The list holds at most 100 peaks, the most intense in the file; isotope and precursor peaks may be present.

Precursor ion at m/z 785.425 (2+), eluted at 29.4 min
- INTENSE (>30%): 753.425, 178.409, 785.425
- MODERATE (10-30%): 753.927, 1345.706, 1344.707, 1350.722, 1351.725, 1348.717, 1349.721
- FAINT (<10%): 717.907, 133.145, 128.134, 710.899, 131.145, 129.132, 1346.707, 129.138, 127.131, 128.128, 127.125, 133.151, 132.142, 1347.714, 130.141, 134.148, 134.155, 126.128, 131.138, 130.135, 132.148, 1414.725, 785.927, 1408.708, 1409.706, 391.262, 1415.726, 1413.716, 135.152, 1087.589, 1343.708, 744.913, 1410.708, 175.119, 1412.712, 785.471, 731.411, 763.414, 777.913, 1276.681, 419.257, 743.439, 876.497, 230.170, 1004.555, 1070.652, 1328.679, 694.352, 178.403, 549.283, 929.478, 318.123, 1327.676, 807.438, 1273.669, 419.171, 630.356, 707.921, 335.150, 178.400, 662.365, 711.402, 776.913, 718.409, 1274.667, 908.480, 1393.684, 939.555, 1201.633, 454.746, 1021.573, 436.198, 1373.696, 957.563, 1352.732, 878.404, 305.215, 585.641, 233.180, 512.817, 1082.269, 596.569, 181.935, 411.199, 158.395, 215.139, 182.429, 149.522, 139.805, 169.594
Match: [TMTpro]-NM[Oxidation]QITILTC[Carbamidomethyl]R
Confidence in the match: 90%
Modified residues: a TMTpro tag on the N-terminus, oxidation on M2 and carbamidomethylation on C9
Share of listed intensity explained: 53%
Source protein: Proteasome assembly chaperone 1 (PSMG1, O95456)
Position in protein: 161-170
Protein's organism: Homo sapiens
Peaks accounted for:
175.12: y1
335.15: y2
436.20: y3
549.28: y4
662.37: y5
763.41: y6
876.50: y7
1004.56: y8
419.26: b1
694.35: b3
807.44: b4
908.48: b5
1021.57: b6
318.12: y2-NH3
419.17: y3-NH3
1087.59: y9-CH4SO
630.36: b3-CH4SO
743.44: b4-CH4SO
957.56: b6-CH4SO
1070.65: b7-CH4SO
391.26: a1
753.43: parent-CH4SO²⁺
776.91: parent-NH3²⁺
785.43: parent²⁺
305.22: cleaved tag
126.13: reporter
127.13: reporter
127.13: reporter
128.13: reporter
128.13: reporter
129.13: reporter
129.14: reporter
130.14: reporter
130.14: reporter
131.14: reporter
131.15: reporter
132.14: reporter
132.15: reporter
133.15: reporter
133.15: reporter
134.15: reporter
134.16: reporter
135.15: reporter
753.93: parent-CH4SO²⁺ iso1
785.93: parent²⁺ iso1

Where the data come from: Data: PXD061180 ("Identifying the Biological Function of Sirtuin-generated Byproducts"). Organism(s): Homo sapiens. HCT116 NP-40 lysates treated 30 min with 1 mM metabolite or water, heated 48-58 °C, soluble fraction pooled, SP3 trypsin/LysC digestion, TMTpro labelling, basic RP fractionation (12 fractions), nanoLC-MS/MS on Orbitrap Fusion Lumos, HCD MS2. Recorded for this sample: strain: HCT116; material: cell lysate; extract: soluble fraction after 48-58 °C heat gradient; multiplexed treatments: water control, O-acetyl-ADP-ribose, ADP-ribose, nicotinamide, NAD, AMP (1 mM each). Enzyme used for proteolysis: trypsin. Run on Orbitrap Fusion Lumos, fragmented with HCD.